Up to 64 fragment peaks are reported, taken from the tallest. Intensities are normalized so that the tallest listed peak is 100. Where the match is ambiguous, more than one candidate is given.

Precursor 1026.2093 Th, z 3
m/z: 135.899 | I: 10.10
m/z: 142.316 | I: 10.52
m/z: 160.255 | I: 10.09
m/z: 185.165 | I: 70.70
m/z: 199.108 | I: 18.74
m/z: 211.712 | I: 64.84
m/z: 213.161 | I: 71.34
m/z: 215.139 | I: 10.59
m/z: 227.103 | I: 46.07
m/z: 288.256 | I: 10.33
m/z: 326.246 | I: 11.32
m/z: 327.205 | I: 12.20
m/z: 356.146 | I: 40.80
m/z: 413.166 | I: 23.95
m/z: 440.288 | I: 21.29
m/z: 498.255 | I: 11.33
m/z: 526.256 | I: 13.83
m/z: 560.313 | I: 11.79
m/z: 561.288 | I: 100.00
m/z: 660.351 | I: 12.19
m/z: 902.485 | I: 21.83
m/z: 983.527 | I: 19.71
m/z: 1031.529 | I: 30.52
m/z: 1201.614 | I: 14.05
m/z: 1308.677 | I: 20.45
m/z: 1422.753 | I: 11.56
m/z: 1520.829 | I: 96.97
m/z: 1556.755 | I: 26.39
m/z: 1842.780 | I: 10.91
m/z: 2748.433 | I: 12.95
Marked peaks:
185.165 a2
199.108 int. PE-CO
213.161 b2
227.103 int. PE
326.246 b3
356.146 int. PEE
413.166 int. PEEG
440.288 b4
561.288 y5
660.351 y6
902.485 y8
983.527 b9
1031.529 y9
1201.614 y11
1308.677 b12
1520.829 b14
1556.755 y14
Sequence: LVLNVGYSHPVEIVPEEGIEIEVPSQ(deam)TK [0.85] or other [0.15]
Calculated monoisotopic mass: 3075.6016 Da
Backbone bonds with an ion: 11 of 27
Taxon: Bacillus subtilis
Neutral mass: 3075.606 Da
Order not fixed by the main ion series: L1-V2, V5-H9, P10-E12, I13-V14, P15-E17, G18-I19, I21-E22, P24-K28

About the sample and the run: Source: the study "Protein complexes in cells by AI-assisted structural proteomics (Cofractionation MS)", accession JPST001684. The material is from Bacillus subtilis subsp. subtilis str. 168. Sample details: strain: 168. The enzyme used for digestion was trypsin. Acquisition was done on Q Exactive.